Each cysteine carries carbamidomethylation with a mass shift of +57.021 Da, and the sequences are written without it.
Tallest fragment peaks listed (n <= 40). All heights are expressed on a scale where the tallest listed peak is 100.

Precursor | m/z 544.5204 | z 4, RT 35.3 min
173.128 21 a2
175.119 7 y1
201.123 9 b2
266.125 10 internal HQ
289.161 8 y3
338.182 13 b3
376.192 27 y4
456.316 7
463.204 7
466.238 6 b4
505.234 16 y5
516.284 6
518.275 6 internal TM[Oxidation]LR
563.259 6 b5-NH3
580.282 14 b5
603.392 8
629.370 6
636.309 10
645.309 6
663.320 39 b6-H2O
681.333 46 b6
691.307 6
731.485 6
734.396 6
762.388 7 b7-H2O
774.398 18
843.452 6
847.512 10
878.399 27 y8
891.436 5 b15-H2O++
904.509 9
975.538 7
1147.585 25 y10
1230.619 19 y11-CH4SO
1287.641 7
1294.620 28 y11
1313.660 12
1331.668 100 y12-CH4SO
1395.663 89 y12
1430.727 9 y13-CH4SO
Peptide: TVHQNTVTM[Oxidation]LRPFEESGGR
Match probability: 0.99
Modifications: oxidation on M9 | Intensity explained: 80% | Protein match: Actin-related protein 2/3 complex subunit (SMACR_04839, A0A8S8ZTJ1) | Residues: 332-350 | Order not fixed by the main ion series: T1-V2, L10-R11, P12-E14

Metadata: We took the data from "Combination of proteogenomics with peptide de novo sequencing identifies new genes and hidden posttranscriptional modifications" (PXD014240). This one is from Sordaria macrospora. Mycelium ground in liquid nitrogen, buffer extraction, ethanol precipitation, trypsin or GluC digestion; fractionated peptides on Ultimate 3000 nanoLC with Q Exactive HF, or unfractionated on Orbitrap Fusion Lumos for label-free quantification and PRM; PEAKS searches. Experimental condition: strain: R19027 (wild type); genotype: wild type; genome: PRJNA391581; material: mycelium; time: 7 days; medium: BMM liquid medium; method: trypsin digestion, pH 8. Enzymatic digestion was performed using trypsin.